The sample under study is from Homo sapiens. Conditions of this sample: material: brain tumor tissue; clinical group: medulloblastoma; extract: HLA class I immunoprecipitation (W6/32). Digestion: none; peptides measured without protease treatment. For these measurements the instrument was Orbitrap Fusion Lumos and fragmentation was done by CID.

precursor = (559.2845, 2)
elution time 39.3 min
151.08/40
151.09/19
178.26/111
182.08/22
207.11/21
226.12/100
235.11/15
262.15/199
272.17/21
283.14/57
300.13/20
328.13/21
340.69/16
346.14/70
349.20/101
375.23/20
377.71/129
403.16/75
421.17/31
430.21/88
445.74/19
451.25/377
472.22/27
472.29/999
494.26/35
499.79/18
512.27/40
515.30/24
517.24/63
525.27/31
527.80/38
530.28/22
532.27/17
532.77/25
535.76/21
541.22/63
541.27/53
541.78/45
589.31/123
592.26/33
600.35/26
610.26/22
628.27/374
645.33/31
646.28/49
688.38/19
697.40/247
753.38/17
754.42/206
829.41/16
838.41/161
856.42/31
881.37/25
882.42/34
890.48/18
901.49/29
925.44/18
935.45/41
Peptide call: ESFGPQPISR, probability 99%
Modified residues: none; Molecular formula: C49H76N14O16; Theoretical neutral mass: 1116.5564 Da; Error: -1.7 ppm; Explained intensity: 75%; Measured neutral mass: 1116.554 Da; Stretches of unproven order: E1-S2, S9-R10
Annotated peaks:
- 207.11: int(SF-CO)
- 226.12: int(PQ)
- 235.11: int(SF)
- 262.15: y2
- 283.14: int(GPQ)
- 340.69: y6-NH3²⁺
- 346.14: b3-H2O
- 349.20: y6²⁺
- 375.23: y3
- 377.71: y7²⁺
- 403.16: b4-H2O
- 421.17: b4
- 430.21: int(FGPQ)
- 451.25: y8²⁺
- 472.29: y4
- 600.35: y5
- 628.27: b6-H2O
- 646.28: b6
- 697.40: y6
- 754.42: y7
- 838.41: b8-H2O
- 856.42: b8
- 901.49: y8
- 925.44: b9-H2O